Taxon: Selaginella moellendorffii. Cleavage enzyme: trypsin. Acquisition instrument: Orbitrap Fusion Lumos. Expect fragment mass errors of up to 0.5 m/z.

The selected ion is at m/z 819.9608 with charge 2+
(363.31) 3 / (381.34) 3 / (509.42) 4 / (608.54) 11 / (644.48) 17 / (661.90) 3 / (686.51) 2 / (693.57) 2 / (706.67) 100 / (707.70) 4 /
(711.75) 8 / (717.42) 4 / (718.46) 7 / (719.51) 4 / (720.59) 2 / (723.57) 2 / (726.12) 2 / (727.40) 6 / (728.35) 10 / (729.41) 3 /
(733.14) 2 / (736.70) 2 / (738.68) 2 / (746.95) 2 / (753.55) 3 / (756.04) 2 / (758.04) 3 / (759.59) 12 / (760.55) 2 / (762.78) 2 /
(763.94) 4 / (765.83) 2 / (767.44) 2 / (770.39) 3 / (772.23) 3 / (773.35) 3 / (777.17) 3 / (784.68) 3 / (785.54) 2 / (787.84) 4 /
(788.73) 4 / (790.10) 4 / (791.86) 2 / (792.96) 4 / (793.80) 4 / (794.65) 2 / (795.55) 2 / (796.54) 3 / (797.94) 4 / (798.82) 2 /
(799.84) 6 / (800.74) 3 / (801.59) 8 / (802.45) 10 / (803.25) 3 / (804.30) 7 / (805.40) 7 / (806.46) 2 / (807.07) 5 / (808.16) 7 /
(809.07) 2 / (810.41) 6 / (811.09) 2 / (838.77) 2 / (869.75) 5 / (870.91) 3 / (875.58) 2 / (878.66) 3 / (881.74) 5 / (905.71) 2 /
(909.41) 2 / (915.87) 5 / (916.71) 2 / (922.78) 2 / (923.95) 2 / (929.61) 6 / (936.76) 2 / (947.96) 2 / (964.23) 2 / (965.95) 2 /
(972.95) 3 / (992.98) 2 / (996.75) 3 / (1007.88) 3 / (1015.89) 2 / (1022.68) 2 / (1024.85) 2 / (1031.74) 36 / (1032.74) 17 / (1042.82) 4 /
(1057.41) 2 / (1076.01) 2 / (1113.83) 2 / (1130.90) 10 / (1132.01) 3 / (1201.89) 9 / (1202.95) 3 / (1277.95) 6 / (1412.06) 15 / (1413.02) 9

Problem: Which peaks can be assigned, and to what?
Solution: 706.67: y13²⁺; 1031.74: y9; 1032.74: y9 13C; 1412.06: y13; 608.54: b6; 1130.90: y10; 1201.89: y11; 1413.02: y13 13C; 509.42: b5; 1132.01: y10 13C; 1202.95: y11 13C; 1022.68: b10; 1113.83: y10-NH3

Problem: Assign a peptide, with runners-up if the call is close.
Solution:
1) VQPIAVPM(ox)LGIDELK, 99%

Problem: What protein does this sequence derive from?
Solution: Protein kinase domain-containing protein (SELMODRAFT_149642, D8RT05), residues 47 to 61; it is shared, with other genes numbering 1.

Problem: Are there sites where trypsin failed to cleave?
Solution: No, none.

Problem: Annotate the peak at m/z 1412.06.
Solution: That's y13 at m/z 1412.06, in other words the last 13 residues (PIAVPMLGIDELK), charge 1+.